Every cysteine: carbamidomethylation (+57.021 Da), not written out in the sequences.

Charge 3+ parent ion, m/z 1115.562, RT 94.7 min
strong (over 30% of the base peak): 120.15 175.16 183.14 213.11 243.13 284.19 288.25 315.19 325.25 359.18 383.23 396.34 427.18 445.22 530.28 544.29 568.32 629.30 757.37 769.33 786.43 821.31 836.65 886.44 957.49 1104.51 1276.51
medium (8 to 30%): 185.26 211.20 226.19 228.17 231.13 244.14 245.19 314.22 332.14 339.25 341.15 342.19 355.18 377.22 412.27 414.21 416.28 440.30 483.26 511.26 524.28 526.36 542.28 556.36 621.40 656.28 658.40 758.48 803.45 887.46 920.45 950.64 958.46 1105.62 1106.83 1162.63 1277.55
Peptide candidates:
- FTQPFSLVNQPDAVGAPINAGDFAEQVNQIR at M+1, probability 90%
Elemental formula: C149H227N41O47; Monoisotopic mass: 3342.6633 Da; Neutral mass: 3343.664 Da (M+1 peak)
Annotated peaks:
- 120.15: imm. F
- 175.16: y1
- 231.13: b2-H2O
- 288.25: y2
- 315.19: y5++
- 359.18: b3-H2O
- 377.22: b3
- 416.28: y3
- 530.28: y4
- 629.30: y5
- 757.37: y6
- 758.48: y6 isotope
- 803.45: b7-H2O
- 821.31: b7
- 836.65: y15++
- 886.44: y7
- 887.46: y7 isotope
- 920.45: b8
- 957.49: y8
- 958.46: y8 isotope
- 1104.51: y9
- 1105.62: y9 isotope
- 1162.63: b10
- 1276.51: y11
- 1277.55: y11 isotope

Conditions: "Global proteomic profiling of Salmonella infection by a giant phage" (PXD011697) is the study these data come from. The protease used was trypsin. Instrument used: Orbitrap Fusion Lumos. Expect fragment mass errors of up to 0.5 m/z.